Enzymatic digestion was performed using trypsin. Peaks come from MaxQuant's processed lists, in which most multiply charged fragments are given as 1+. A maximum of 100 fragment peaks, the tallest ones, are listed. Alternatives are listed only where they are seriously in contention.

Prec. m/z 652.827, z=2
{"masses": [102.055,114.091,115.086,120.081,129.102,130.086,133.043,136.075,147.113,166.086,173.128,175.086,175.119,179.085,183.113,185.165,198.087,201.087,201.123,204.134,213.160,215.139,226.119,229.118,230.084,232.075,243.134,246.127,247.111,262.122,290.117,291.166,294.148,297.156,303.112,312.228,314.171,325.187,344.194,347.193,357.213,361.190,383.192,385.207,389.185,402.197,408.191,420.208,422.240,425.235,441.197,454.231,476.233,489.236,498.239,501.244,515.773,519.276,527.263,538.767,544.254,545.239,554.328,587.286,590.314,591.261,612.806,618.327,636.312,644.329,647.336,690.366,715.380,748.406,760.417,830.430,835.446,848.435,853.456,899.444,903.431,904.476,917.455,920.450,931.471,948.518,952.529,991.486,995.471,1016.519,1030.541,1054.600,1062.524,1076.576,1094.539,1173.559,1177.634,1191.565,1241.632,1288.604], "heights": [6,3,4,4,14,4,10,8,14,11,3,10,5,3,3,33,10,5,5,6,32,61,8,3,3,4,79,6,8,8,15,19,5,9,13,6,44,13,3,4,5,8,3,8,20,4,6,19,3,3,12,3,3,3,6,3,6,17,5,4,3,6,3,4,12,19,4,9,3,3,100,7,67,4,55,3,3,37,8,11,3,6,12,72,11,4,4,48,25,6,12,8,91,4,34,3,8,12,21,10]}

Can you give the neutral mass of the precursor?
First m/z − 1.00728, then × 2: 1303.639 Da.

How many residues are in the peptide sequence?
Its length is 13 residues.

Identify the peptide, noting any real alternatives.
LEAAC[Carbamidomethyl]IGAVESGK
Conf.: 99%

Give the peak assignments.
y1 = 147.11 | y2 = 204.13 | y3 = 291.17 | y4 = 420.21 | y5 = 519.28 | y6 = 590.31 | y7 = 647.34 | y8 = 760.42 | y9 = 920.45 | y10 = 991.49 | y11 = 1062.52 | y12 = 1191.57 | b2 = 243.13 | b3 = 314.17 | b4 = 385.21 | b5 = 545.24 | y1-H2O = 129.10 | y1-NH3 = 130.09 | y4-H2O = 402.20 | y9-NH3 = 903.43 | y12-H2O = 1173.56 | y12-H2O(2+) = 587.29 | a2 = 215.14 | a4 = 357.21 | internal EA = 201.09 | internal VE-CO = 201.12 | internal VE = 229.12 | internal AC[Carbamidomethyl] = 232.08 | internal AAC[Carbamidomethyl] = 303.11 | Imm-E = 102.06 | Imm-C(cam) = 133.04

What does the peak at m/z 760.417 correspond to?
m/z 760.417 is due to y8, that is, the last 8 residues (IGAVESGK), charge 1+.

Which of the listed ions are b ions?
b2, b3, b4 and b5.